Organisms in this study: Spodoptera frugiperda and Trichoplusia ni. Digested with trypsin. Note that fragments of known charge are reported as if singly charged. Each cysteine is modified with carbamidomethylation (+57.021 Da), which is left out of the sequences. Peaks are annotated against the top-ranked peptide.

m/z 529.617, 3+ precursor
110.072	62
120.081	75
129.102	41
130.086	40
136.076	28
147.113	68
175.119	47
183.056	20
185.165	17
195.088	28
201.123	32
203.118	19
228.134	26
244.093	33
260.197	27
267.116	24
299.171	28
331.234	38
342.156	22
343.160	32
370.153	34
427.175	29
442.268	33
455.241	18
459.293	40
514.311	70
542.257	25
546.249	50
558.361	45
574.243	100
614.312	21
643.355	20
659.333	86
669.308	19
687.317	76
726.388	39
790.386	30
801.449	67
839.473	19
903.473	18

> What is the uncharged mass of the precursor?
1585.829 Da, where the mass equals 3 times (m/z − 1.00728).

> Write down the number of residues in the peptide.
14 residues long.

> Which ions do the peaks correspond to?
147.11 = y1 +K, 260.20 = y2 +I, 331.23 = y3 +A, 459.29 = y4 +Q, 558.36 = y5 +V, 801.45 = y7 +NE, 370.15 = b3 +TMH, 427.18 = b4 +G, 574.24 = b5 +F, 129.10 = y1-H2O, 130.09 = y1-NH3, 442.27 = y4-NH3, 342.16 = a3, 546.25 = a5, 195.09 = HG internal, 228.13 = VQ internal, 244.09 = NE internal, 299.17 = VQA internal, 343.16 = VNE internal, 455.24 = HGFI internal, 110.07 = immonium H, 120.08 = immonium F

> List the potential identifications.
TMHGFIVNEVQAIK, probability 99%

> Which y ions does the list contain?
y1, y2, y3, y4, y5 and y7.

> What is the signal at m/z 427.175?
m/z 427.175 represents b4, namely the first 4 residues (TMHG), charge 1+.

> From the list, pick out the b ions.
b3, b4 and b5.